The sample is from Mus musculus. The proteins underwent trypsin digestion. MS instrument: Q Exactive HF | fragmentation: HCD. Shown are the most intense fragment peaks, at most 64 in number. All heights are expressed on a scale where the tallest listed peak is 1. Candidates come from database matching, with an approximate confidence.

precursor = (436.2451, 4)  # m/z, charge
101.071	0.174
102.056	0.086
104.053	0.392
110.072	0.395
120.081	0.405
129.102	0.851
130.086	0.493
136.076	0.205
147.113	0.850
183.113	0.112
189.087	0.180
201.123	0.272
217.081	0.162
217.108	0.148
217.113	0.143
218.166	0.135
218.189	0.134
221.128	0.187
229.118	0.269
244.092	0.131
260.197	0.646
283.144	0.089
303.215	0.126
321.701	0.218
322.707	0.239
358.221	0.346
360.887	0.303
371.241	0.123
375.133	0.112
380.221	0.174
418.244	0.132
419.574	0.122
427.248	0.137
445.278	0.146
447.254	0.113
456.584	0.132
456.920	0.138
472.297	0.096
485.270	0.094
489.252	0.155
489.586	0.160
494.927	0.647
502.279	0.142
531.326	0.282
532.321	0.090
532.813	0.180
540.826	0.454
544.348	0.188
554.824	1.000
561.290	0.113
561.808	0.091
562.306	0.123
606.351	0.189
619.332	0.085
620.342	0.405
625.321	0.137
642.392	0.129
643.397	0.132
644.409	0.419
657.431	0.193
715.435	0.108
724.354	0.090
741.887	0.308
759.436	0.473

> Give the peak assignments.
554.824  b9++
129.102  y1-H2O+
147.113  y1+
494.927  b12+++
260.197  y2+
130.086  y1-NH3+
620.342  b10++
110.072  imm(H)
104.053  imm(M)
741.887  b12++
101.071  imm(Q)
502.279  b4+
456.920  b11+++ isotope
456.584  b11+++
371.241  b3+
375.133  internal-MQD
485.270  y4-H2O+

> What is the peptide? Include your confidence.
LRTMLVRTHMQDLK
Chance of being right: 99%
Runners-up: none found

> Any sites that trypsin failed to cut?
2, C-terminal to R2 and R7.

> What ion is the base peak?
The ion at m/z 554.824 is b9++, corresponding to the first 9 residues (LRTMLVRTH), charge 2+.

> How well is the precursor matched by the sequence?
The calculated m/z is 436.2446, so the error is +1.2 ppm.

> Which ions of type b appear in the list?
b3, b4, b9, b10, b11 and b12.